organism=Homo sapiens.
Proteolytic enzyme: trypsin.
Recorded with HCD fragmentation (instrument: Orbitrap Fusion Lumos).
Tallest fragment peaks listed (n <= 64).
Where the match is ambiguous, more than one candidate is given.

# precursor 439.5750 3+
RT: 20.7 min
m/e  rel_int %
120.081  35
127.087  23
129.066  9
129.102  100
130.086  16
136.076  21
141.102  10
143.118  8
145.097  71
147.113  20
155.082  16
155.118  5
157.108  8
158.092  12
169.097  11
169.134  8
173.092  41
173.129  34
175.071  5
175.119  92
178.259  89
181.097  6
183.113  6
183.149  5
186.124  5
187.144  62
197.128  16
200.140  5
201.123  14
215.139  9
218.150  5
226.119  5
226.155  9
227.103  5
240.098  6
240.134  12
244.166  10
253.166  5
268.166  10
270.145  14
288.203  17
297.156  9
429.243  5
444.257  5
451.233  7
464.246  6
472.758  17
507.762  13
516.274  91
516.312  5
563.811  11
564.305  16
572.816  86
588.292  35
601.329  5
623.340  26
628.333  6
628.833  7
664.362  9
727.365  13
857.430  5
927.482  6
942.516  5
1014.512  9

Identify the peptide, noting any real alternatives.
1. ATLSSIRHM(diox)IR, 90%

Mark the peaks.
y1 175.119
y2 288.203
y3 451.233
y3(2+) 226.119
y4 588.292
y6(2+) 429.243
y7(2+) 472.758
y8(2+) 516.274
y9(2+) 572.816
y10(2+) 623.340
b2 173.092
y1-H2O 157.108
y1-NH3 158.092
y5-NH3 727.365
y7-NH3 927.482
y7-NH3(2+) 464.246
y8-NH3 1014.512
y8-NH3(2+) 507.762
y9-H2O(2+) 563.811
y9-NH3(2+) 564.305
b2-H2O 155.082
b3-H2O 268.166
a2 145.097
internal LS-CO 173.129
internal SS 175.071
internal LS-H2O 183.113
internal TL-CO 187.144
internal TL-H2O 197.128
internal LS 201.123
internal TL 215.139
internal SSIR 444.257

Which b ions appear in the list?
b2.

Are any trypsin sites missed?
Yes, 1; the enzyme did not cut after R7.

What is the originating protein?
Large ribosomal subunit protein eL28 (RPL28, P46779), residues 88 to 98.